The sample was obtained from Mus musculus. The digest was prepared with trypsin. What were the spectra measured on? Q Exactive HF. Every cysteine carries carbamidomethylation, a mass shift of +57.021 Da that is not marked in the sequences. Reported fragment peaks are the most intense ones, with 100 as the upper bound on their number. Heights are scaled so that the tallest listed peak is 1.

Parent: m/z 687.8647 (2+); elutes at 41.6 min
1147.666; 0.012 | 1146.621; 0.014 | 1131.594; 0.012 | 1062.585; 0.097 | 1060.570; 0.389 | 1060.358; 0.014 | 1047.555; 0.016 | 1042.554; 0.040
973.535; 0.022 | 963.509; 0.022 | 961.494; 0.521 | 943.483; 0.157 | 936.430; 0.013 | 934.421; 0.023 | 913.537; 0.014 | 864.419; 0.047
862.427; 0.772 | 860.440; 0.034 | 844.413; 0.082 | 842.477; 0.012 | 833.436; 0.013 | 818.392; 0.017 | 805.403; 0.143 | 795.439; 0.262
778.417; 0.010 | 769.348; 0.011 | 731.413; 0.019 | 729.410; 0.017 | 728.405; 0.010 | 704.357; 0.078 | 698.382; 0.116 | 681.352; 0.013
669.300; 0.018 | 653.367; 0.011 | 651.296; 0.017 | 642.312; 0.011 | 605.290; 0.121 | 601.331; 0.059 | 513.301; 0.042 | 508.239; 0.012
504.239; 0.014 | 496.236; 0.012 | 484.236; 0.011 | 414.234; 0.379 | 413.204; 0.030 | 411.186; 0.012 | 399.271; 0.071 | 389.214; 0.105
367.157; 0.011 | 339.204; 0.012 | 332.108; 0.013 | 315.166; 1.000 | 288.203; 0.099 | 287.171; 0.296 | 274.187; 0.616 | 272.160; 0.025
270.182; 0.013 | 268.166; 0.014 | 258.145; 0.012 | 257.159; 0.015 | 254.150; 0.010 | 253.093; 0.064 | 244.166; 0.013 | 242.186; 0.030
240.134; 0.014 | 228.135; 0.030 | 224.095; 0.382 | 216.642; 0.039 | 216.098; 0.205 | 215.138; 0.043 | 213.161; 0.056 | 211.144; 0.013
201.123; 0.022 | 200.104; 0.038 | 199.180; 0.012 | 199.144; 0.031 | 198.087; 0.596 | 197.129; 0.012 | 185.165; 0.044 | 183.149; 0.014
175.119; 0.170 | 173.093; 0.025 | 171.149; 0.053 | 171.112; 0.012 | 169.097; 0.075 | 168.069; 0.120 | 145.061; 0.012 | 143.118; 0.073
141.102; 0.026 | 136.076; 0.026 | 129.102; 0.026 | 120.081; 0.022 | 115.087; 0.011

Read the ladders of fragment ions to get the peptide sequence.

The precursor ion at m/z 687.8647 carries charge 2+, so its neutral mass is 1373.715 Da.

Take water plus a proton (19.018) as the start and read the y series from the C-terminus:
y1 175.119: +156.101 = R
y2 274.187: +99.068 = V
y3 389.214: +115.027 = D
y4 504.239: +115.025 = D
y5 605.290: +101.051 = T
y6 704.357: +99.067 = V
y7 805.403: +101.046 = T
y8 862.427: +57.024 = G
y9 961.494: +99.067 = V
y10 1060.570: +99.076 = V
End of the y ladder to MH+: 314.15 = a gap that fits Q + W (order open)

b ladder from the N-terminus, baseline proton = 1.007:
b? 145.061: +144.054 = a gap that fits G + S (order open)
b? 216.098: +71.037 = A
b? 315.166: +99.068 = V
b? 414.234: +99.068 = V
b? 513.301: +99.067 = V

What the steps support is [144.054 Da]AVVVGTVTDDVR; they leave the rest open.

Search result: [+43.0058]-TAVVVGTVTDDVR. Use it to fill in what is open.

144.054 = [+43.0058]-T (calculated 144.053)
The peptide's calculated mass is 1373.715 Da.

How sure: fairly confident
Annotated peaks: 315.166 = b(3) | 862.427 = y(8) | 274.187 = y(2) | 198.087 = b(2)-H2O | 961.494 = y(9) | 1060.570 = y(10) | 414.234 = b(4) | 287.171 = a(3) | 216.098 = b(2) | 175.119 = y(1) | 943.483 = y(9)-H2O | 805.403 = y(7) | 605.290 = y(5) | 389.214 = y(3) | 844.413 = y(8)-H2O | 704.357 = y(6) | 143.118 = int AV-CO | 171.149 = int VV-CO | 513.301 = b(5) | 1042.554 = y(10)-H2O | 199.144 = int VV | 201.123 = int TV | 257.159 = y(2)-NH3 | 240.134 = int VGT-H2O | 504.239 = y(4) | 270.182 = int AVV | 332.108 = int TDD | 171.112 = int AV | 258.145 = int VGT | 145.061 = b(1) | 653.367 = b(7)-H2O